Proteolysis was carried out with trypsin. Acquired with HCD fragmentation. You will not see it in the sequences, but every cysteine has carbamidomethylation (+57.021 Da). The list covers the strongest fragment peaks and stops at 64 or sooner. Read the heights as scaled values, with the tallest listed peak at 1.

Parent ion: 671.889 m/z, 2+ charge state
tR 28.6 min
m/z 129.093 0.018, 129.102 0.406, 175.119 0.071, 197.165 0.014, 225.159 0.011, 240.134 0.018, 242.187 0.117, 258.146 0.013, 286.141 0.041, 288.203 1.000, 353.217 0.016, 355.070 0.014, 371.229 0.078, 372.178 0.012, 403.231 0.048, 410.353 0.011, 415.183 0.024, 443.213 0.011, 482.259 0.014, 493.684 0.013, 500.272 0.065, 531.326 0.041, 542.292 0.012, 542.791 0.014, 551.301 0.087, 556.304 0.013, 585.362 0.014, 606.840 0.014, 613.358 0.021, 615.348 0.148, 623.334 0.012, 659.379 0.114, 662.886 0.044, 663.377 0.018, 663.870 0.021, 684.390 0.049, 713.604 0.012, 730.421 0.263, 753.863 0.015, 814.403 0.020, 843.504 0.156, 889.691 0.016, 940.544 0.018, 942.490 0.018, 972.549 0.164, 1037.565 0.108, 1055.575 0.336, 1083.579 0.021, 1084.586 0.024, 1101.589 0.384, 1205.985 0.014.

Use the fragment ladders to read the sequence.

The precursor has m/z 671.889 and charge 2+, which gives a neutral mass of 1341.763 Da.

y ions, from the C-terminus, starting at water plus a proton (19.018):
y1 175.119: +156.101 = R
y2 288.203: +113.084 = L/I
y3 403.231: +115.028 = D
y4 531.326: +128.095 = K
y5 659.379: +128.053 = Q
y6 730.421: +71.042 = A
y7 843.504: +113.083 = L/I
y8 972.549: +129.045 = E
y9 1101.589: +129.040 = E
What is left from the last y ion to MH+: 241.18 = maybe K + L/I; order not shown

b fragments, read from the N-terminus, starting with one proton (1.007):
b2 242.187: +241.180 = maybe K + L/I; order not shown
b3 371.229: +129.042 = E
b4 500.272: +129.043 = E
b5 613.358: +113.086 = L/I
b6 684.390: +71.032 = A
b8 940.544: +256.154 = maybe K + Q; order not shown
b9 1055.575: +115.031 = D
How far from the last b ion to MH+ minus water? 269.19 = maybe L/I + R; order not shown

These steps get as far as [241.180]EELAQKDLR, leaving the gaps open. Leu and Ile weigh the same, so both are written L.

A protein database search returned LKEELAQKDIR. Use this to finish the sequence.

241.180 = LK (calculated 241.179)
Total: 1341.762 Da calculated, 1341.763 Da from the precursor.

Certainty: 99%
Peak identities:
y1 +R 175.12
y2 +I 288.20
y3 +D 403.23
y4 +K 531.33
y5 +Q 659.38
y6 +A 730.42
y7 +L 843.50
y8 +E 972.55
y9 +E 1101.59
y9^2 551.30
y10^2 +K 615.35
b2 +LK 242.19
b3 +E 371.23
b4 +E 500.27
b5 +L 613.36
b6 +A 684.39
b8 +QK 940.54
b9 +D 1055.58
y9-18 1083.58
y9-18^2 542.29
y9-17^2 542.79
b2-17 225.16
b3-18 353.22
b4-18 482.26
b9-18 1037.57
a5 585.36
prec-18^2 662.89
prec-17^2 663.38
internal-KE-18 240.13
internal-KE 258.15
internal-EEL 372.18
internal-EELA 443.21
y9-18 iso1 1084.59